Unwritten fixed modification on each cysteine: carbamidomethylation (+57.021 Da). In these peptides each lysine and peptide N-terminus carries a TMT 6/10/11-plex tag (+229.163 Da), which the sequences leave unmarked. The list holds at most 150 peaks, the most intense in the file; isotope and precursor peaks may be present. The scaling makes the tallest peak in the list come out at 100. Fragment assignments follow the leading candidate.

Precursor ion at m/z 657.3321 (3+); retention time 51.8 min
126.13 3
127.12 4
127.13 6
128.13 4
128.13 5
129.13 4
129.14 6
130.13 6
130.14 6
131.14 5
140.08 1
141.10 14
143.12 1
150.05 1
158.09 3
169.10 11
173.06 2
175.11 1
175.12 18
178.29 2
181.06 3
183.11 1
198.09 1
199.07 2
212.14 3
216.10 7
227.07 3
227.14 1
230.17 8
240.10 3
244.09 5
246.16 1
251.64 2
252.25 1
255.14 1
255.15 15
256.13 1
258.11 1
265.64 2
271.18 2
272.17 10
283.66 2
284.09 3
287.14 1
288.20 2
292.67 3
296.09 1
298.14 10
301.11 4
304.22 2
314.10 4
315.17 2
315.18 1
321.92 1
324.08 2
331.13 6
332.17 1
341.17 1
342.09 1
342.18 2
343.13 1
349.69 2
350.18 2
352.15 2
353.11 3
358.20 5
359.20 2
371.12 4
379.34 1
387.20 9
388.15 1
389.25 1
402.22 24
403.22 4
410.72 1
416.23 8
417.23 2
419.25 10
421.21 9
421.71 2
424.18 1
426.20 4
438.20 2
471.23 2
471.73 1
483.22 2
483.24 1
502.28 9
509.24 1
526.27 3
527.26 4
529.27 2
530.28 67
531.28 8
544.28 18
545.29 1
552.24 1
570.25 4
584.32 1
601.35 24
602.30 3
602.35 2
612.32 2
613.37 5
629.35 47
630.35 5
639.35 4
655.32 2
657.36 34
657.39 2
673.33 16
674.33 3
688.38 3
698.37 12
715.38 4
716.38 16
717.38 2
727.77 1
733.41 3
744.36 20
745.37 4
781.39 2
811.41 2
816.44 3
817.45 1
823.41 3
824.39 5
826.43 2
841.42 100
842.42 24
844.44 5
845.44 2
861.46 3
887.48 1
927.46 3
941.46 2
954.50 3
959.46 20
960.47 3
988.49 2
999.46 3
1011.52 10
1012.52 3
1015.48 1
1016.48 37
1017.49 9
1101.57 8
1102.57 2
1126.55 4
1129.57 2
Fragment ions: 126.13 reporter ion; 127.12 reporter ion; 127.13 reporter ion; 128.13 reporter ion; 128.13 reporter ion; 129.13 reporter ion; 129.14 reporter ion; 130.13 reporter ion; 130.14 reporter ion; 131.14 reporter ion; 141.10 internal PA-CO; 158.09 y1-NH3; 169.10 internal PA; 173.06 internal N[Deamidated]G; 175.12 y1; 198.09 internal SQ-H2O; 216.10 internal SQ; 230.17 tag ion; 240.10 internal EQ-H2O; 244.09 internal DQ; 255.15 y2-NH3; 258.11 internal EQ; 272.17 y2; 298.14 internal PAE; 301.11 internal QN[Deamidated]G; 315.17 internal QVS; 331.13 internal SQN[Deamidated]; 342.18 y3-NH3; 388.15 internal SQN[Deamidated]G; 402.22 b2; 403.22 b2 13C; 416.23 y4; 417.23 y4 13C; 421.21 y8++; 421.71 y8++ 13C; 426.20 internal PAEQ; 483.22 internal PAEQG; 502.28 a3; 526.27 y5-H2O; 527.26 y5-NH3; 530.28 b3; 531.28 b3 13C; 544.28 y5; 545.29 y5 13C; 570.25 internal PAEQGS; 601.35 a4; 602.35 a4 13C; 612.32 b4-NH3; 629.35 b4; 630.35 b4 13C; 655.32 y6-H2O; 673.33 y6; 674.33 y6 13C; 688.38 a5; 698.37 b5-H2O; 716.38 b5; 717.38 b5 13C; 744.36 y7; 745.37 y7 13C; 816.44 a6; 817.45 a6 13C; 823.41 y8-H2O; 824.39 y8-NH3; 826.43 b6-H2O; 841.42 y8; 842.42 y8 13C; 844.44 b6; 845.44 b6 13C; 941.46 b7-H2O; 954.50 y9; 959.46 b7; 960.47 b7 13C; 988.49 a8; 999.46 b8-NH3; 1011.52 y10; 1012.52 y10 13C; 1016.48 b8; 1017.49 b8 13C; 1101.57 a9; 1102.57 a9 13C; 1126.55 y11; 1129.57 b9
Candidate sequences:
1. GDQVSQN[Deamidated]GLPAEQGSPR (99%)
Chemical formula: C78[13C]4H133N24[15N]O31
Calculated monoisotopic mass: 1968.9704 Da
Precursor error: +2.1 ppm
Intensity explained: 81%
Bonds covered: 14 of 16
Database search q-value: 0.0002
From protein: Spectrin beta chain, non-erythrocytic 1 (Sptbn1, Q62261)
Position in protein: 2123-2139
Species: Mus musculus
Order not fixed by the main ion series: G1-D2, G14-S15

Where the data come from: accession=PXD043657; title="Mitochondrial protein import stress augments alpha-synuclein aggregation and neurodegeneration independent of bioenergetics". Source species: Mus musculus. Recorded for this sample: material: spinal cord, Triton X-100 insoluble fraction; extract: 0.5% Triton X-100 insoluble fraction. Proteins were digested with trypsin. Instrument for these spectra: Orbitrap Fusion Lumos.